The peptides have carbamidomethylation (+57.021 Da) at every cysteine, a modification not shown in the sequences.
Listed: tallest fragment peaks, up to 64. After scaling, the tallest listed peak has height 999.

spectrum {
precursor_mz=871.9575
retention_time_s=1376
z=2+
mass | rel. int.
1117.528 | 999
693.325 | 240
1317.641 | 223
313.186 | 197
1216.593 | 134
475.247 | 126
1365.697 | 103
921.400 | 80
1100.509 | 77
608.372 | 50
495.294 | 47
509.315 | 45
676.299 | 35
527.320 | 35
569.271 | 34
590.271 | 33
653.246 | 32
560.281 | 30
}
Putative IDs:
1. LAQITVPVNNPGNYKD 90%
Modified residues: none
Molecular formula: C77H123N21O25
Calculated monoisotopic mass: 1741.8999 Da
Mass error: +0.3 ppm
Matched intensity: 85%
Bonds covered: 6 of 15
Precursor neutral mass: 1741.900 Da
Cleavage: one end was not made by the enzyme
Residues whose order the peaks leave open: L1-Q3, P7-V8, P11-D16
Ions assigned: b3+ at 313.186, b5-H2O+ at 509.315, b5+ at 527.320, int(PGNYK) at 560.281, b6-H2O+ at 608.372, y6-NH3+ at 676.299, y6+ at 693.325, y8+ at 921.400, y10-NH3+ at 1100.509, y10+ at 1117.528, y11+ at 1216.593, y12+ at 1317.641

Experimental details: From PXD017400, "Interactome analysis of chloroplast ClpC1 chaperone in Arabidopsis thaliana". Organism: Arabidopsis thaliana. Conditions of this sample: material: rosette leaf, StrepTactin affinity eluate. The protease here was trypsin. The mass spectrometer was Q Exactive.